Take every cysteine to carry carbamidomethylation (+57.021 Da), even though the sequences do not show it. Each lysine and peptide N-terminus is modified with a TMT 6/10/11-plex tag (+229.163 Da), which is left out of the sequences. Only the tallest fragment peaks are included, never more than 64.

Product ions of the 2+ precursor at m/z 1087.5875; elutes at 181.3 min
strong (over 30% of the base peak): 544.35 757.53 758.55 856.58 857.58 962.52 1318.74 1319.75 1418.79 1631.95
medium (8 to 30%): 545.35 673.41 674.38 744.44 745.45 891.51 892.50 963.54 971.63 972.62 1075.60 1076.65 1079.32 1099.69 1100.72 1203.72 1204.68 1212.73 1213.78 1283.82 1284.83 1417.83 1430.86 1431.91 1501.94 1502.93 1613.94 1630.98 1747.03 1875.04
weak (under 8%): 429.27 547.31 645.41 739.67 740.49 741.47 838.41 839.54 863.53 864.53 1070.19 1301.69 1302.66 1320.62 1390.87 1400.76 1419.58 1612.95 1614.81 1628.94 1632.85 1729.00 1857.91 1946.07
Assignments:
* 429.27 = b2
* 544.35 = b3
* 545.35 = b3 isotope
* 547.31 = y5
* 645.41 = a4
* 673.41 = b4
* 674.38 = b4 isotope
* 740.49 = y7-17
* 741.47 = y7-17 isotope
* 744.44 = b5
* 745.45 = b5 isotope
* 757.53 = y7
* 839.54 = y8-17
* 856.58 = y8
* 863.53 = a6
* 891.51 = b6
* 892.50 = b6 isotope
* 962.52 = b7
* 971.63 = y9
* 1075.60 = b8
* 1076.65 = b8 isotope
* 1099.69 = y10
* 1203.72 = b9
* 1212.73 = y11
* 1283.82 = y12
* 1301.69 = b10-17
* 1318.74 = b10
* 1400.76 = b11-17
* 1417.83 = b11
* 1430.86 = y13
* 1501.94 = y14
* 1612.95 = y15-18
* 1613.94 = y15-17
* 1614.81 = y15-17 isotope
* 1630.98 = y15
* 1729.00 = y16-17
Possible peptides:
#1 AQDEAFALQDVPLSSVVR, probability 99%
Mods: only the fixed ones
Chemical formula: C93[13C]4H157N24[15N]O31
Precursor mass error: +1.0 ppm
Share of listed intensity explained: 54%
Cleavages seen: 11 of 17
Protein: Large ribosomal subunit protein uL11m (MRPL11, Q9Y3B7)
Measured neutral mass: 2173.160 Da
Stretches of unproven order: A1-Q2, P12-L13, S14-R18

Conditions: Source organism: Homo sapiens. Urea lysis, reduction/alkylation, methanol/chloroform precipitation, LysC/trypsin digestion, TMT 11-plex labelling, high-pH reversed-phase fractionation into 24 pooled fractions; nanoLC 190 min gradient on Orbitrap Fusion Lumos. Sample conditions: run type: fraction series; strain: Jurkat; material: cells; health: T-cell acute lymphoblastic leukemia cell line; time: 4 hours; tmt channels: vehicle (DMSO) x3, ALV1 1 µM, ALV2 1 µM; fraction: 14. Proteins were subjected to digestion with trypsin. How were the spectra acquired? On Orbitrap Fusion Lumos, using CID. Fragment masses are of low resolution, good to about 0.5 m/z.